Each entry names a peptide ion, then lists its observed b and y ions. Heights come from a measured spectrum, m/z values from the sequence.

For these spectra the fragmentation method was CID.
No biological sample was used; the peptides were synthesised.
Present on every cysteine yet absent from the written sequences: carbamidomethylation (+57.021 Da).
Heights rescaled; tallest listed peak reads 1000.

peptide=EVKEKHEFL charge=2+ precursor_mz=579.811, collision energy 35
279.1703(286) [y2]
465.7558(428) [y7^2]
514.2640(857) [b8^2]
515.2900(1000) [y8^2]
545.2719(714) [y4]
614.3508(286) [b5]
673.3668(286) [y5]
802.4094(286) [y6]
880.4523(143) [b7]
930.5043(143) [y7]

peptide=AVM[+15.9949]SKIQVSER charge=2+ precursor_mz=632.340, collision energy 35
318.1482(136) [b3]
391.1936(227) [y3]
405.1802(91) [b4]
490.2620(227) [y4]
533.2752(136) [b5]
547.2872(1000) [y9^2]
596.8214(91) [y10^2]
618.3206(591) [y5]
646.3593(136) [b6]
731.4046(955) [y6]
774.4178(91) [b7]
859.4996(136) [y7]
873.4863(136) [b8]
946.5316(364) [y8]
1089.5609(91) [b10]
1093.5670(91) [y9]

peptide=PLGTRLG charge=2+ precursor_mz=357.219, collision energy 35
211.1441(220) [b2]
263.1608(20) [b5^2]
268.1656(20) [b3]
319.7029(20) [b6^2]
345.2245(10) [y3]
446.2722(20) [y4]
503.2936(1000) [y5]
616.3777(190) [y6]

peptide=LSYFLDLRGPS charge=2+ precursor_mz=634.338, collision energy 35
201.1234(20) [b2]
203.1026(40) [y2]
260.1241(210) [y3]
364.1867(90) [b3]
416.2252(450) [y4]
452.7480(30) [y8^2]
504.7793(10) [b8^2]
511.2551(250) [b4]
529.3093(500) [y5]
533.2900(10) [b9^2]
534.2797(970) [y9^2]
577.7957(140) [y10^2]
581.8164(110) [b10^2]
624.3392(150) [b5]
644.3362(890) [y6]
739.3661(220) [b6]
757.4203(1000) [y7]
852.4502(140) [b7]
904.4887(610) [y8]
1008.5513(770) [b8]
1065.5728(190) [b9]
1067.5520(240) [y9]
1154.5841(50) [y10]

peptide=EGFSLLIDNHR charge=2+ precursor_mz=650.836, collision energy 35
187.0713(10) [b2]
312.1779(80) [y2]
334.1397(20) [b3]
384.2116(30) [y6^2]
421.1718(20) [b4]
426.2208(460) [y3]
440.7536(40) [y7^2]
484.2696(170) [y8^2]
534.2559(70) [b5]
541.2477(730) [y4]
557.8038(150) [y9^2]
586.3146(170) [y10^2]
654.3318(190) [y5]
760.4240(60) [b7]
767.4158(1000) [y6]
875.4509(70) [b8]
880.4999(240) [y7]
967.5320(190) [y8]
989.4938(10) [b9]
1126.5527(50) [b10]

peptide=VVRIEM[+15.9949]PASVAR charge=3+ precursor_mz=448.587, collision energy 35
199.1441(70) [b2]
246.1561(40) [y2]
299.1896(20) [b5^2]
300.6768(430) [y6^2]
345.2245(100) [y3]
355.2452(30) [b3]
372.7073(960) [b6^2]
374.1945(120) [y7^2]
421.2336(310) [b7^2]
432.2565(1000) [y4]
456.7522(300) [b8^2]
468.3293(30) [b4]
495.2579(10) [y9^2]
500.2682(110) [b9^2]
503.2936(60) [y5]
549.8024(20) [b10^2]
573.3084(440) [y10^2]
585.3210(20) [b11^2]
597.3719(110) [b5]
600.3464(510) [y6]
622.8427(110) [y11^2]
744.4073(340) [b6]
747.3818(10) [y7]

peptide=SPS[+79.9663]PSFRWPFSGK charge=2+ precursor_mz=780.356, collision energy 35
291.1663(30) [y3]
352.0904(30) [b3]
420.1760(20) [b7^2]
438.2347(30) [y4]
535.2875(210) [y5]
536.1752(70) [b5]
604.8142(1000) [y10^2]
635.2762(10) [b10^2]
678.7923(50) [b11^2]
683.2437(20) [b6]
688.3134(280) [y11^2]
707.3030(70) [b12^2]
721.3668(170) [y6]
736.8397(40) [y12^2]
839.3447(50) [b7]
877.4679(60) [y7]
1024.5363(30) [y8]
1025.4241(180) [b8]
1111.5684(10) [y9]
1208.6211(260) [y10]
1269.5453(20) [b10]
1356.5773(20) [b11]
1413.5988(20) [b12]

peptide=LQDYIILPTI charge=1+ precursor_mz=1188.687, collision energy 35
357.1768(20) [b3]
443.2864(60) [y4]
520.2402(30) [b4]
556.3705(20) [y5]
633.3243(110) [b5]
746.4083(470) [b6]
859.4924(1000) [b7]
956.5452(30) [b8]
1057.5928(100) [b9]

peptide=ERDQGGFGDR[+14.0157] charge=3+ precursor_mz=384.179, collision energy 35
181.0951(30) [y3^2]
189.1346(20) [y1]
254.6293(400) [y4^2]
265.1219(10) [b4^2]
283.1401(160) [y5^2]
286.1510(30) [b2]
293.6326(70) [b5^2]
304.1616(130) [y2]
311.6508(140) [y6^2]
322.1433(100) [b6^2]
361.1830(1000) [y3]
375.6801(10) [y7^2]
395.6776(110) [b7^2]
401.1779(30) [b3]
424.1883(10) [b8^2]
433.1936(20) [y8^2]
481.7018(10) [b9^2]
508.2514(330) [y4]
511.2441(60) [y9^2]
529.2365(40) [b4]
565.2729(80) [y5]
586.2579(40) [b5]
622.2944(30) [y6]
643.2794(60) [b6]

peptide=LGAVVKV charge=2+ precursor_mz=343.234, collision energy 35
118.0863(140) [y1]
171.1128(570) [b2]
242.1499(310) [b3]
246.1812(230) [y2]
258.1812(110) [y5^2]
284.6945(120) [b6^2]
286.6920(10) [y6^2]
440.2867(470) [b5]
444.3181(480) [y4]
515.3552(1000) [y5]
568.3817(350) [b6]
572.3766(790) [y6]

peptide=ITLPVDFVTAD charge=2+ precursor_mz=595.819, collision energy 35
205.0819(95) [y2]
306.1296(524) [y3]
328.2231(48) [b3]
405.1980(643) [y4]
524.3442(500) [b5]
552.2664(619) [y5]
639.3712(500) [b6]
667.2933(500) [y6]
766.3618(24) [y7]
786.4396(667) [b7]
863.4146(405) [y8]
885.5081(1000) [b8]
986.5557(262) [b9]
1057.5928(95) [b10]

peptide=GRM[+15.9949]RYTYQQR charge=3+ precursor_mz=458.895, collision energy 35
175.1190(433) [y1]
214.1299(167) [b2]
216.1217(67) [y3^2]
259.1368(267) [b4^2]
303.1775(200) [y2]
340.6685(33) [b5^2]
348.1772(67) [y5^2]
361.1653(100) [b3]
391.1923(133) [b6^2]
429.7089(267) [y6^2]
431.2361(1000) [y3]
472.7240(200) [b7^2]
507.7594(267) [y7^2]
536.7533(433) [b8^2]
581.2771(367) [y8^2]
594.2994(433) [y4]
600.7826(933) [b9^2]
659.3277(67) [y9^2]
695.3471(233) [y5]
858.4105(233) [y6]

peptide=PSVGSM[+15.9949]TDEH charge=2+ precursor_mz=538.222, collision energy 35
156.0768(24) [y1]
185.0921(155) [b2]
284.1605(95) [b3]
285.1194(274) [y2]
341.1819(48) [b4]
368.1343(60) [y6^2]
396.6451(24) [y7^2]
428.2140(322) [b5]
446.1793(298) [y8^2]
489.6953(179) [y9^2]
501.1940(155) [y4]
575.2494(48) [b6]
648.2294(179) [y5]
735.2614(155) [y6]
791.3240(583) [b8]
792.2828(1000) [y7]
891.3513(393) [y8]
920.3666(214) [b9]
978.3833(322) [y9]